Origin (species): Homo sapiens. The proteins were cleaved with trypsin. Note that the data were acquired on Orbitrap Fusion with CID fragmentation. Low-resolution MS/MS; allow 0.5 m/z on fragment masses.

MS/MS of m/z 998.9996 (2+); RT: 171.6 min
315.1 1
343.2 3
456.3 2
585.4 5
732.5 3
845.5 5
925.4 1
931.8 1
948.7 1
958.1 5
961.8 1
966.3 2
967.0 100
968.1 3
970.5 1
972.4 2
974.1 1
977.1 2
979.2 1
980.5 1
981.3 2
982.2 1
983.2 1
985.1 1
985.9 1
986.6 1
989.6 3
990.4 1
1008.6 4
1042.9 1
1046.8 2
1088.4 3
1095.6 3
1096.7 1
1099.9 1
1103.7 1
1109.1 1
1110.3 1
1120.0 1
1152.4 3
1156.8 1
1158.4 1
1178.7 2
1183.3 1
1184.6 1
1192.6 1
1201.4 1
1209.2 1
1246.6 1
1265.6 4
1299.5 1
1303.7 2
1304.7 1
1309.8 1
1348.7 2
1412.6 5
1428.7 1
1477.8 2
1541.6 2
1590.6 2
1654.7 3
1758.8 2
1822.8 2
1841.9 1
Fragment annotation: 1152.4 -> y9, 1265.6 -> y10 +L, 1412.6 -> y11 +F, 1654.7 -> y13 +LE, 343.2 -> b1 +(tmt)-I, 585.4 -> b3 +LE, 732.5 -> b4 +F, 845.5 -> b5 +L, 1008.6 -> b6 +Y, 1095.6 -> b7 +S, 1822.8 -> b13, 1096.7 -> b7 isotope
Putative peptide: (tmt)-ILEFLYSTSYNM(ox)DR, probability 99%
PTMs: a TMT 6/10/11-plex tag on the N-terminus and oxidation on M12
Matched intensity: 18%
Bonds covered: 7 of 13
Organism: Homo sapiens
Residues whose order the peaks leave open: L2-E3, T8-D13